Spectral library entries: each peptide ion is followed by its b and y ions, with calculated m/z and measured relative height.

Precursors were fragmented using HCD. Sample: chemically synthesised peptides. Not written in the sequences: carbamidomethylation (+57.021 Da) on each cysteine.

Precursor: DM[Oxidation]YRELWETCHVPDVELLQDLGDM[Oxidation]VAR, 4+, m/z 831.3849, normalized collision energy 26
175.12	19	y1
246.16	13	y2
345.22	4	y3
389.20	12	y7²⁺
492.26	9	y4
510.74	12	y9²⁺
567.28	8	y10²⁺
607.29	19	y5
664.31	100	y6
692.96	13	b16³⁺
777.39	36	y7
795.40	5	y14²⁺
818.85	19	b12²⁺
849.38	9	b20³⁺
892.42	55	y8
924.89	19	b14²⁺
974.42	22	b15²⁺
1020.48	38	y9
1038.94	92	b16²⁺
1095.49	90	b17²⁺
1133.56	15	y10
1152.03	23	b18²⁺
1273.57	17	b20²⁺
1636.69	9	b12

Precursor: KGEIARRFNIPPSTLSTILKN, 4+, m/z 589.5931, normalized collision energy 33
133.06	29	y1
244.17	3	y4²⁺
261.16	67	y2
294.69	4	y5²⁺
315.17	1	b3
320.19	5	b8³⁺
338.21	5	y6²⁺
374.24	52	y3
394.75	1	y7²⁺
395.90	4	b10³⁺
428.25	41	b4
428.25	41	b11³⁺
460.60	7	b12³⁺
487.32	28	y4
489.61	13	b13³⁺
523.29	8	b14³⁺
536.80	4	b9²⁺
537.31	2	y10²⁺
560.99	2	b15³⁺
585.84	5	y11²⁺
588.37	29	y5
590.00	6	b16³⁺
593.35	16	b10²⁺
641.87	5	b11²⁺
642.38	3	y12²⁺
655.39	1	b6
675.40	58	y6
690.40	2	b12²⁺
699.40	2	y13²⁺
733.91	38	b13²⁺
743.09	1	y20³⁺
784.44	100	b14²⁺
788.49	8	y7
840.98	25	b15²⁺
884.50	5	b16²⁺
889.54	2	y8
935.02	6	b17²⁺
976.57	2	y9
991.56	4	b18²⁺
1048.10	2	b19²⁺

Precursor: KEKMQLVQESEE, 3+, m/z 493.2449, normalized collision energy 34
148.06	100	y1
258.14	11	b2
259.14	1	b4²⁺
277.10	3	y2
323.17	1	b5²⁺
364.14	1	y3
379.72	4	b6²⁺
386.24	2	b3
429.25	10	b7²⁺
493.28	10	b8²⁺
517.28	1	b4
557.80	4	b9²⁺
601.32	2	b10²⁺
645.34	3	b5
758.42	5	b6
857.49	11	b7
985.55	1	b8
1114.59	1	b9

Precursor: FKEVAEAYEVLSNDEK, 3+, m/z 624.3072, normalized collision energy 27
147.11	6	y1
276.16	9	y2
276.17	5	b2
352.68	2	b6²⁺
353.17	10	y6²⁺
388.20	5	b7²⁺
391.18	5	y3
402.71	4	y7²⁺
405.21	2	b3
467.23	1	y8²⁺
469.73	5	b8²⁺
504.28	6	b4
505.23	17	y4
534.26	14	b9²⁺
548.76	3	y9²⁺
575.32	6	b5
583.79	5	b10²⁺
584.28	2	y10²⁺
592.26	100	y5
683.85	1	b12²⁺
704.36	13	b6
705.34	97	y6
775.40	40	b7
804.41	52	y7
862.42	1	y15²⁺
933.45	26	y8
938.46	19	b8
1067.50	36	b9
1096.52	5	y9
1166.57	15	b10
1167.55	10	y10
1279.66	1	b11

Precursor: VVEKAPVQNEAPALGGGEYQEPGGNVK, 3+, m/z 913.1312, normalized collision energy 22
147.11	7	y1
199.14	19	b2
246.18	6	y2
286.16	2	y6²⁺
328.19	7	b3
360.22	4	y3
414.71	2	y8²⁺
417.25	3	y4
426.25	2	b8²⁺
456.28	8	b4
474.27	4	y5
483.27	8	b9²⁺
496.25	5	y9²⁺
527.32	24	b5
547.80	46	b10²⁺
571.32	100	y6
583.31	39	b11²⁺
589.28	2	y11²⁺
617.79	5	y12²⁺
624.37	3	b6
631.84	10	b12²⁺
646.30	12	y13²⁺
667.36	29	b13²⁺
700.36	22	y7
702.84	14	y14²⁺
723.44	9	b7
723.90	21	b14²⁺
752.41	12	b15²⁺
780.92	5	b16²⁺
786.89	89	y16²⁺
809.43	4	b17²⁺
822.40	11	y17²⁺
828.42	12	y8
851.50	9	b8
873.95	6	b18²⁺
886.93	1	y18²⁺
943.95	1	y19²⁺
955.49	3	b19²⁺
965.54	2	b9
991.48	14	y9
1007.98	1	y20²⁺
1019.52	4	b20²⁺
1057.51	1	y21²⁺
1084.04	11	b21²⁺
1094.58	8	b10
1106.04	3	y22²⁺
1120.53	5	y10
1132.56	1	b22²⁺
1141.56	1	y23²⁺
1165.62	39	b11
1177.55	8	y11
1205.60	1	y24²⁺
1234.57	15	y12
1270.12	2	y25²⁺
1291.59	37	y13
1296.14	1	b26²⁺
1333.71	4	b13
1404.68	4	y14
1446.80	4	b14
1475.71	2	y15
1503.82	1	b15
1572.77	5	y16

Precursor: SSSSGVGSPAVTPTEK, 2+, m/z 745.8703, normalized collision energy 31
147.11	5	y1
175.07	10	b2
262.10	2	b3
276.16	5	y2
349.14	1	b4
377.20	4	y3
406.16	9	b5
421.73	5	y8²⁺
465.25	2	y9²⁺
474.26	75	y4
505.23	10	b6
562.25	2	b7
575.30	43	y5
649.28	4	b8
674.37	7	y6
842.46	80	y8
916.44	2	b11
929.49	19	y9
986.52	100	y10
1017.48	2	b12
1085.58	12	y11
1142.61	18	y12
1229.64	7	y13
1316.67	2	y14

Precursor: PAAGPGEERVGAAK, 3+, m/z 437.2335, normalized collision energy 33
147.11	28	y1
169.10	46	b2
218.15	14	y2
240.13	13	b3
289.19	3	y3
297.16	9	b4
346.21	6	y4
365.71	9	y7²⁺
430.24	1	y8²⁺
433.21	3	b9²⁺
445.28	4	y5
451.23	1	b6
458.75	3	y9²⁺
507.27	88	y10²⁺
511.26	4	b11²⁺
535.78	100	y11²⁺
546.78	6	b12²⁺
571.30	60	y12²⁺
580.27	1	b7
582.29	3	b13²⁺
601.38	4	y6
606.82	49	y13²⁺
730.42	9	y7
859.46	6	y8
916.48	19	y9
1013.54	8	y10
1070.56	5	y11
1092.54	1	b12

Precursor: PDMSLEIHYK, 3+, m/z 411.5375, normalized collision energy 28
147.11	23	y1
213.09	67	b2
224.12	33	y3²⁺
280.66	45	y4²⁺
310.18	70	y2
344.13	31	b3
345.18	6	y5²⁺
401.73	11	y6²⁺
431.16	71	b4
445.24	31	y7²⁺
447.24	100	y3
462.22	9	b8²⁺
510.76	25	y8²⁺
544.24	22	b5
560.32	83	y4
568.28	35	y9²⁺
673.29	35	b6
689.36	79	y5
786.37	5	b7
802.45	40	y6
889.48	95	y7

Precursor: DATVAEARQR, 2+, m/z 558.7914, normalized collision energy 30
175.12	11	y1
187.07	6	b2
288.12	15	b3
303.18	4	y2
330.18	1	y5²⁺
365.70	3	y6²⁺
387.19	4	b4
415.24	4	y7²⁺
458.22	2	b5
459.28	1	y3
465.76	10	y8²⁺
501.28	100	y9²⁺
530.32	8	y4
587.27	2	b6
659.36	2	y5
730.40	6	y6
814.41	3	b8
829.46	2	y7
930.51	1	y8
942.46	5	b9